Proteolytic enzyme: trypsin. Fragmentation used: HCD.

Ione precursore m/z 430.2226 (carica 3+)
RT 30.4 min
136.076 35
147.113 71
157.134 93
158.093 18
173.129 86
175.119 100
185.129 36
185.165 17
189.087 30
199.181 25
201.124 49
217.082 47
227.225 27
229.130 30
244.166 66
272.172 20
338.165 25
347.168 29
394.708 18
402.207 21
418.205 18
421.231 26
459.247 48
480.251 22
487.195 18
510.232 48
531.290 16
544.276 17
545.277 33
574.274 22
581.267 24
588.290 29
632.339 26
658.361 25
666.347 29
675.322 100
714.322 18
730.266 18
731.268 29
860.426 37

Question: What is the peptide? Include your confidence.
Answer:
- LSEVGHYEQVK, probability 99%

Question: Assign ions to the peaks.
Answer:
m/z 136.076: immonium Y
m/z 147.113: y1
m/z 173.129: a2
m/z 201.124: b2
m/z 402.207: y6++
m/z 480.251: y8++
m/z 487.195: internal-GHYE
m/z 588.290: y10++
m/z 666.347: y5
m/z 860.426: y7

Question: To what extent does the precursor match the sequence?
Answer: Expected m/z 430.2226; deviation 0.0 ppm.

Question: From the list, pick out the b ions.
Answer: b2.